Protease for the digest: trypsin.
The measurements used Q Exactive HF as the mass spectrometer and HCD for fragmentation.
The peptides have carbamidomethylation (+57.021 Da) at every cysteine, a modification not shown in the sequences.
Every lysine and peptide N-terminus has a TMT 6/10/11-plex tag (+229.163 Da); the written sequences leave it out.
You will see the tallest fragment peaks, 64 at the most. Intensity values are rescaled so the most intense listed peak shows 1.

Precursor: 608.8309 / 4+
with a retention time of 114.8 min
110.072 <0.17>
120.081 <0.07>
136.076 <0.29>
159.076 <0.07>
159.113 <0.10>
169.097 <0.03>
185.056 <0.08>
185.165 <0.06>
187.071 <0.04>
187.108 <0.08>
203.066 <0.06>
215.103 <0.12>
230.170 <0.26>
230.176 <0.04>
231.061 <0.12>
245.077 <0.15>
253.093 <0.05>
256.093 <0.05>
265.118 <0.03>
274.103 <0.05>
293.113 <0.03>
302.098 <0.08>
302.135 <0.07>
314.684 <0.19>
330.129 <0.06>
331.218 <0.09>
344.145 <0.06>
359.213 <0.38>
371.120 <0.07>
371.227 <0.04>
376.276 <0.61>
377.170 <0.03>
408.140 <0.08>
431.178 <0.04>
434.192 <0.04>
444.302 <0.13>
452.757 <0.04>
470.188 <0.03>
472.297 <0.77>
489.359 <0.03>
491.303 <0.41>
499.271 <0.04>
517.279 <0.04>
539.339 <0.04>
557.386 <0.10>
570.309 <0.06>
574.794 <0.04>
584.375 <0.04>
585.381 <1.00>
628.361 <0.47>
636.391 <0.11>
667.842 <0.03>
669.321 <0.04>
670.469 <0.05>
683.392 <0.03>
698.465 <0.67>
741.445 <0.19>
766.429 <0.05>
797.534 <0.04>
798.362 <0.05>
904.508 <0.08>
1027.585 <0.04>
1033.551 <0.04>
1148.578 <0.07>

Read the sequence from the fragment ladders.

The neutral mass is 2431.294 Da for the 4+ precursor at m/z 608.8309.

y series, C-terminal end first, starting from the mass of water plus a proton (19.018):
y1 376.276: +357.258 = K(+229.16)
y2 491.303: +115.027 = D
y3 628.361: +137.058 = H
y4 741.445: +113.084 = L/I
y5 904.508: +163.063 = Y
y6 1033.551: +129.043 = E
y7 1148.578: +115.027 = D
Remainder from the last y ion to MH+: 1283.72 = a gap, left open

Reading the b ions from the N-terminus, with a proton (1.007) as the start:
b1 359.213: +358.206 = E with the terminal +229.16
b2 472.297: +113.084 = L/I
b3 585.381: +113.084 = L/I
b4 698.465: +113.084 = L/I
b5 797.534: +99.069 = V
b7 1027.585: +230.051 = a mass that would fit D + D

From b 1027.585, y 1148.578 and the neutral mass: 257.15 = possibly R + T

From these steps alone: ELLLV<230.051><257.15>DEYLHDK. Any L could be I.

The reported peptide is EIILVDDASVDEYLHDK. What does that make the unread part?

230.051 = DD (calculated 230.054)
257.15 = ASV (calculated 257.138)
Peptide mass: 2431.289 Da (calculated).

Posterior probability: 99%
Assignments: 110.072 [H immonium] | 136.076 [Y immonium] | 159.076 [int(AS)] | 159.113 [int(SV-CO)] | 169.097 [int(SV-H2O)] | 187.071 [int(DA)] | 187.108 [int(SV)] | 203.066 [int(DD-CO)] | 215.103 [int(VD)] | 230.170 [cleaved tag] | 231.061 [int(DD)] | 245.077 [int(DE)] | 253.093 [int(HD)] | 256.093 [int(DAS-H2O)] | 265.118 [int(EY-CO)] | 274.103 [int(DAS)] | 293.113 [int(EY)] | 302.098 [int(DDA)] | 302.135 [int(SVD)] | 314.684 [y3²⁺] | 330.129 [int(VDD)] | 331.218 [a1] | 344.145 [int(VDE)] | 359.213 [b1] | 371.227 [y4²⁺] | 376.276 [y1] | 408.140 [int(DEY)] | 431.178 [int(SVDE)] | 444.302 [a2] | 452.757 [y5²⁺] | 472.297 [b2] | 491.303 [y2] | 517.279 [y6²⁺] | 557.386 [a3] | 574.794 [y7²⁺] | 585.381 [b3] | 628.361 [y3] | 667.842 [y9²⁺] | 670.469 [a4] | 698.465 [b4] | 741.445 [y4] | 797.534 [b5] | 904.508 [y5] | 1027.585 [b7] | 1033.551 [y6] | 1148.578 [y7]